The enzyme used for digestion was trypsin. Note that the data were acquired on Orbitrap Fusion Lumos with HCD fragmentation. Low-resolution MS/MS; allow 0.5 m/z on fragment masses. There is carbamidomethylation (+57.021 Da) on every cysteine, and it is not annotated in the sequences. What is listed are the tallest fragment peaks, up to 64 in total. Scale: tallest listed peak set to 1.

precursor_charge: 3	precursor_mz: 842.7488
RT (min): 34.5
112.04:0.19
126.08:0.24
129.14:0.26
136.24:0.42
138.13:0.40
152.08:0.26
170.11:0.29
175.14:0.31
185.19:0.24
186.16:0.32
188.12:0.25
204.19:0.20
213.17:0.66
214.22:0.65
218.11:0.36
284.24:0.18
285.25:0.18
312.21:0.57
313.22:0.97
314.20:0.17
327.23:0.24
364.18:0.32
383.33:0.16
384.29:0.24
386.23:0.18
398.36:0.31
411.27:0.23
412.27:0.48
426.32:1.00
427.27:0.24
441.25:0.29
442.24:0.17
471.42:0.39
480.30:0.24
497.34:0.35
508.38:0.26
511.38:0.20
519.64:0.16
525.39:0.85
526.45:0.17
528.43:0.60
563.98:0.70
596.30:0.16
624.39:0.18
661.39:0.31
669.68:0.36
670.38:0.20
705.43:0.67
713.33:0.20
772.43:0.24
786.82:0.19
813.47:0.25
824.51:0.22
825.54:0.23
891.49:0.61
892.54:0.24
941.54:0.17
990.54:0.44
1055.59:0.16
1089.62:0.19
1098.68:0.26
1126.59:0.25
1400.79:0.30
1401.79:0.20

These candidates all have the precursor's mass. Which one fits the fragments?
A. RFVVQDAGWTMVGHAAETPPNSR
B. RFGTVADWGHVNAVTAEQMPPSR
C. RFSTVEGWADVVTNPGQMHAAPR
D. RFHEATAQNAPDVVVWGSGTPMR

D, namely RFHEATAQNAPDVVVWGSGTPMR.

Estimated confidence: firm, 99%
Fragment annotation: 129.14 [a1]; 175.14 [y1]; 386.23 [y3-NH3]; 441.25 [b3]; 471.42 [b8²⁺]; 480.30 [b13³⁺]; 528.43 [b9²⁺]; 563.98 [b10²⁺]; 624.39 [b5-NH3]; 669.68 [b12²⁺]; 705.43 [y7]; 813.47 [b7]; 891.49 [y8]; 892.54 [y8+i]; 941.54 [b8]; 990.54 [y9]; 1055.59 [b9]; 1089.62 [y10]; 1126.59 [b10]; 1400.79 [y13]; 1401.79 [y13+i]